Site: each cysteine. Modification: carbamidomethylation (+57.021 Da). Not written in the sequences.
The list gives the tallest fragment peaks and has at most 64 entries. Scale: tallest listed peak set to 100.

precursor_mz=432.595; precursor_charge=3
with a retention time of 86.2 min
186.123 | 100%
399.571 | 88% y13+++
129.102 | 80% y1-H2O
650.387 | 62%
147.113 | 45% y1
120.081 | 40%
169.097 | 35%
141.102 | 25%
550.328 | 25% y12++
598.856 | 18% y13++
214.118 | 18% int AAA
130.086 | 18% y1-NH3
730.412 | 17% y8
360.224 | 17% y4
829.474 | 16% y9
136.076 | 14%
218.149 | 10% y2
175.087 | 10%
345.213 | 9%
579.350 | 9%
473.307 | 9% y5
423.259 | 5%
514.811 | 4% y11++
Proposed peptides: {"VPAAKVDAALAAAK": "secure"}
Molecular formula: C58H102N16O17 | Matched intensity: 54% | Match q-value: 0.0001 | Protein match: NADH-quinone oxidoreductase subunit G (nuoG, Q88FH2) | Position in protein: 571-584 | Taxon: Pseudomonas putida

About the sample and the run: Sampled organism(s): Pseudomonas putida KT2440. Recorded for this sample: strain: PaW85 (KT2440 isogenic); material: whole cells; genotype: rluA deletion; medium: M9 glucose + casamino acids; time: mid-log phase. Proteolytic enzyme: trypsin. Which instrument? LTQ Orbitrap XL.